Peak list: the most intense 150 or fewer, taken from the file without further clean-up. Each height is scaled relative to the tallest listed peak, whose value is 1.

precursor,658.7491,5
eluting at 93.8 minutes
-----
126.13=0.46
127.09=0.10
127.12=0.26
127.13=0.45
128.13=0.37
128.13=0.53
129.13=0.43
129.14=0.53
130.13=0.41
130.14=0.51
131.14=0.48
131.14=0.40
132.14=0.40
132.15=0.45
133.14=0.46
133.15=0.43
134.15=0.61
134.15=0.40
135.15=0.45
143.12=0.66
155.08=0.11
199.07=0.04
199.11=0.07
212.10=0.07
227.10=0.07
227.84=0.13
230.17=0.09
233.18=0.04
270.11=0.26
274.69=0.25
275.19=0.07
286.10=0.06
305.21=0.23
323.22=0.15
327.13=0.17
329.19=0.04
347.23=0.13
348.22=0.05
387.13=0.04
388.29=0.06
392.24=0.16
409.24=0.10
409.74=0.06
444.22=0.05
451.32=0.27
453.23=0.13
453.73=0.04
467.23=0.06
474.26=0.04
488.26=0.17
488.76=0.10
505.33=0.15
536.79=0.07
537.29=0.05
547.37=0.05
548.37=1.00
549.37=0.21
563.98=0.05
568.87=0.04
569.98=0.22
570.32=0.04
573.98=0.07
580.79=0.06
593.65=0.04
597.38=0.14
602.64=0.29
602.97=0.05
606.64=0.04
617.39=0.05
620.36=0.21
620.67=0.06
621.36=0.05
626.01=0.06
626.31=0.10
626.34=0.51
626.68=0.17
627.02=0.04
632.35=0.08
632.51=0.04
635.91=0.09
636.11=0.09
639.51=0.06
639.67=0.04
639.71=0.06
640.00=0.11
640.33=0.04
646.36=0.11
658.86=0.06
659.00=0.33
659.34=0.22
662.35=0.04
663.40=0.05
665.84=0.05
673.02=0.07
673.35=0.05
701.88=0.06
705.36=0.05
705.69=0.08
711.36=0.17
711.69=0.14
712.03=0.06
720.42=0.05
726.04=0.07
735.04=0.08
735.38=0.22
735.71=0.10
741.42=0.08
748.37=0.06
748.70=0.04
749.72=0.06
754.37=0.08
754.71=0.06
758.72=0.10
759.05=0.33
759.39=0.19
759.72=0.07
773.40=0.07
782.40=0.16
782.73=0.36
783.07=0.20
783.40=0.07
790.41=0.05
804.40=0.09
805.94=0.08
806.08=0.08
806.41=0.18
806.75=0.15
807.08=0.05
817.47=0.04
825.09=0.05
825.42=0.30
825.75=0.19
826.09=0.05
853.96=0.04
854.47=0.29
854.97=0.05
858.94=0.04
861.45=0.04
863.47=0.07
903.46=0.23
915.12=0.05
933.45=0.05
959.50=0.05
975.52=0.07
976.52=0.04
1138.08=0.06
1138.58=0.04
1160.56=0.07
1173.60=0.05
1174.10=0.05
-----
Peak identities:
mz,ion
126.13,tag reporter
127.12,tag reporter
127.13,tag reporter
128.13,tag reporter
128.13,tag reporter
129.13,tag reporter
129.14,tag reporter
130.13,tag reporter
130.14,tag reporter
131.14,tag reporter
131.14,tag reporter
132.14,tag reporter
132.15,tag reporter
133.14,tag reporter
133.15,tag reporter
134.15,tag reporter
134.15,tag reporter
135.15,tag reporter
212.10,int. GPG
270.11,int. PGD
274.69,y2^2
275.19,y2^2 isotope
305.21,tag ion
327.13,int. GPGD
409.24,y5^2
409.74,y5^2 isotope
451.32,y1
488.26,b5^2
488.76,b5^2 isotope
536.79,b6^2
537.29,b6^2 isotope
548.37,y2
549.37,y2 isotope
639.67,b14^3
662.35,b9^2
663.40,y3
711.36,b16^3
711.69,b16^3 isotope
712.03,b16^3 2nd isotope
720.42,y4
735.04,b17^3
758.72,b18^3
782.40,b19^3
782.73,b19^3 isotope
783.07,b19^3 2nd isotope
783.40,b19^3 3rd isotope
806.08,b20^3
806.41,b20^3 isotope
806.75,b20^3 2nd isotope
807.08,b20^3 3rd isotope
817.47,y5
825.09,b21^3
975.52,b5
976.52,b5 isotope
Possible sequences:
* [+304.2071]-QRQEEPPPGPQRPDQSAAAAGPGDPK[+304.2071] 0.99
Modifications: a TMTpro tag on the N-terminus and a TMTpro tag on K26 | Elemental formula: C128[13C]14H227N39[15N]4O46 | Mass error: -0.2 ppm | Intensity explained: 57% | Backbone bonds with an ion: 14 of 25 | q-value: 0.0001 | Source protein: Telomerase RNA component interacting RNase (TRIR, Q9BQ61) | Location: 79-104 | Organism: Homo sapiens | Residues whose order the peaks leave open: Q1-E5, P7-G9, P10-D14, Q15-S16

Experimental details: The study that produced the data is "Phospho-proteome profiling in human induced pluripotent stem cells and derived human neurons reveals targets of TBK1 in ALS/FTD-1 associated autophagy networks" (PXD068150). Derived from Homo sapiens. Recorded for this sample: method: TMTpro 18-plex, Orbitrap HCD MS2. The enzyme used for digestion was trypsin. Frag. method: HCD.